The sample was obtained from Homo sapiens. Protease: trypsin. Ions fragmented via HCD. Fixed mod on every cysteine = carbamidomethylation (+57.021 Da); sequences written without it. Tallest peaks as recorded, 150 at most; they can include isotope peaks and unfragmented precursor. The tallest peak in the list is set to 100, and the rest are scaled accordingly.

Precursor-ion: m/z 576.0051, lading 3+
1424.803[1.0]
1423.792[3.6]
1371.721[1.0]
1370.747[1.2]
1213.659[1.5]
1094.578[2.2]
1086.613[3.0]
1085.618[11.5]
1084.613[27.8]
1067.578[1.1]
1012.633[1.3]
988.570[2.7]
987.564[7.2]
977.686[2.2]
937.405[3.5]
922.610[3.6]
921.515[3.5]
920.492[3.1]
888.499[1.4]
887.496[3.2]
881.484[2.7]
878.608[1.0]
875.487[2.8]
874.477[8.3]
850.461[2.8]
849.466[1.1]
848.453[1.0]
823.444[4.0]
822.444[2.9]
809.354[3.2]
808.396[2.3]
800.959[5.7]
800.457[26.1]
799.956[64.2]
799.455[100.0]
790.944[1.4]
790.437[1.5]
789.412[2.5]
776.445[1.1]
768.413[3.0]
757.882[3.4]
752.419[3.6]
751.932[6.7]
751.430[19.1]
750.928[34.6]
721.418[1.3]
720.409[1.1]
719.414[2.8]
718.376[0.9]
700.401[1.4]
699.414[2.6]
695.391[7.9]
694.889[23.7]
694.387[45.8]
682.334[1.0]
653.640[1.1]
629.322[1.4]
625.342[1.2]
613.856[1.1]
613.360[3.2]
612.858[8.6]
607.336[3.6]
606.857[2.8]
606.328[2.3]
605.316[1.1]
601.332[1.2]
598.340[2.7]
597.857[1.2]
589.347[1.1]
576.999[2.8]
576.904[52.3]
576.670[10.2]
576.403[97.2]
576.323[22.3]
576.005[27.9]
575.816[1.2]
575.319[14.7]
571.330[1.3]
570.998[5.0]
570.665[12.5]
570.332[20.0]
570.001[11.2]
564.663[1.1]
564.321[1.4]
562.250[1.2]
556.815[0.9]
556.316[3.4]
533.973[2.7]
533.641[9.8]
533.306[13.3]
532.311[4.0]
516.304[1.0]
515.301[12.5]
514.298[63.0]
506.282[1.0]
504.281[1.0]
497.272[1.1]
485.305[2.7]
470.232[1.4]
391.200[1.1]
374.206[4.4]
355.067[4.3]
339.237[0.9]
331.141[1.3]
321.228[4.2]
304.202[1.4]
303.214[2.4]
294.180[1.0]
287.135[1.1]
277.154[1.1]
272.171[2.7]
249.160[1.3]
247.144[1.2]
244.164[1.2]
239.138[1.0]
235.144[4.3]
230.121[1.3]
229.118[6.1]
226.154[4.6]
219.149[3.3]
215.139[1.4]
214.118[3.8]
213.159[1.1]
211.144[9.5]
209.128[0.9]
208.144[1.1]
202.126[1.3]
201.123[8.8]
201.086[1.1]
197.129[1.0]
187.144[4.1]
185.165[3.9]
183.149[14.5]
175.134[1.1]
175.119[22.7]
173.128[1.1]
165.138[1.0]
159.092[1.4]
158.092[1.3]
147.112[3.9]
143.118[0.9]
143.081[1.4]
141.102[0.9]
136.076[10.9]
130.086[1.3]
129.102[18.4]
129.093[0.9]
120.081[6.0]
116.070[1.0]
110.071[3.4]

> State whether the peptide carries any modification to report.
No modifications to list.

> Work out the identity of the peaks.
136.076 Imm-Y; 158.092 y1-NH3+; 175.119 y1+; 183.149 PI-CO internal; 185.165 VI-CO internal; 208.144 b2-H2O+; 209.128 y3++; 211.144 PI internal; 213.159 VI internal; 214.118 NV internal; 226.154 b2+; 249.160 IY-CO internal; 277.154 IY internal; 287.135 y2-NH3+; 321.228 b3-H2O+; 339.237 b3+; 374.206 PIY internal; 391.200 YIN internal; 497.272 y4-NH3+; 504.281 IYIN internal; 514.298 y4+; 515.301 y4+ iso1; 516.304 y4+ iso2; 533.306 y13+++; 533.641 y13+++ iso1; 533.973 y13+++ iso2; 556.316 y9++; 556.815 y9++ iso1; 570.001 parent-H2O+++; 570.332 parent-NH3+++; 570.665 parent-NH3+++ iso1; 570.998 parent-NH3+++ iso2; 571.330 parent-NH3+++ iso3; 576.005 parent+++; 597.857 b10-H2O++; 598.340 b10-NH3++; 601.332 PIYIN internal; 606.857 b10++; 612.858 y10++; 613.360 y10++ iso1; 613.856 y10++ iso2; 629.322 y5+; 694.387 y11++; 694.889 y11++ iso1; 695.391 y11++ iso2; 700.401 PIYINV internal; 750.928 y12++; 751.430 y12++ iso1; 751.932 y12++ iso2; 776.445 b13++; 799.455 y13++; 799.956 y13++ iso1; 800.457 y13++ iso2; 800.959 y13++ iso3; 881.484 y7-NH3+; 1370.747 y11-NH3+

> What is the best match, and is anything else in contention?
KPIYINVIRDPIER (0.99)